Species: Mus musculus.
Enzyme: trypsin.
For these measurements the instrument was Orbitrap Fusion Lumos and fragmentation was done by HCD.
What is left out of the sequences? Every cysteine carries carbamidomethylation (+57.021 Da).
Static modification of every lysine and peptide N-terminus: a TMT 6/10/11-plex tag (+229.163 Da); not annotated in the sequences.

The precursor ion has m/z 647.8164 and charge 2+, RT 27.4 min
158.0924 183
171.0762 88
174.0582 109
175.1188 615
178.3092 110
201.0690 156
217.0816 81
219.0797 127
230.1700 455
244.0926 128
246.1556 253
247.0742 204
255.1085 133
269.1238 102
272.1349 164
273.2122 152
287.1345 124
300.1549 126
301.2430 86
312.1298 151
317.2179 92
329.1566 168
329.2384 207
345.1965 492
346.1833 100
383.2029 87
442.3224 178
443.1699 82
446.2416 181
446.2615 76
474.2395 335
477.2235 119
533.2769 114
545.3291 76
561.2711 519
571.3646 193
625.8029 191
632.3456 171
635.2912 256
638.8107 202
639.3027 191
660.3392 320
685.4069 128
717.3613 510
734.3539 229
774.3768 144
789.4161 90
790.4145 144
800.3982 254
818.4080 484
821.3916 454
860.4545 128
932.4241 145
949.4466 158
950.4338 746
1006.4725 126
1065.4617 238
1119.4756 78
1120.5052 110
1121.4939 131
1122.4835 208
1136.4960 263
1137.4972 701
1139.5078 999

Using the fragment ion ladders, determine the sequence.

A neutral mass of 1293.618 Da follows from the precursor at m/z 647.8164 with charge 2+.

y series from the C-terminal end, starting value H2O + H+ (19.018):
y1 175.1188: +156.1010 = R
y3 346.1833: +171.0645 = a gap consistent with G + N
y4 477.2235: +131.0402 = M
y6 635.2912: +158.0677 = a gap consistent with A + S, or G + T
y7 734.3539: +99.0627 = V
y8 821.3916: +87.0377 = S
y9 950.4338: +129.0422 = E
Between the last y ion and the whole peptide (MH+): 344.19 = D with the terminal +229.16

For the b series, read from the N-terminus and start from a proton (1.007):
b1 345.1965: +344.1892 = D with the terminal +229.16
b2 474.2395: +129.0430 = E
b3 561.2711: +87.0316 = S
b4 660.3392: +99.0681 = V
b5 717.3613: +57.0221 = G
b6 818.4080: +101.0467 = T
b7 949.4466: +131.0386 = M
b8 1006.4725: +57.0259 = G
b9 1120.5052: +114.0327 = N
Delta (MH+ - H2O - last b): 156.11 = R

So the match is DESVGTMGNR, and its mass works out to 1293.619 Da.

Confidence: very high
Fragment assignments:
158.09	y(1)-NH3
175.12	y(1)
217.08	ES internal
230.17	cleaved tag
272.13	y(2)-NH3
329.16	y(3)-NH3
345.20	b(1)
346.18	y(3)
446.24	a(2)
474.24	b(2)
477.22	y(4)
533.28	a(3)
561.27	b(3)
632.35	a(4)
635.29	y(6)
638.81	p-H2O++
639.30	p-NH3++
660.34	b(4)
717.36	b(5)
734.35	y(7)
790.41	a(6)
800.40	b(6)-H2O
818.41	b(6)
821.39	y(8)
932.42	y(9)-H2O
949.45	b(7)
950.43	y(9)
1006.47	b(8)
1120.51	b(9)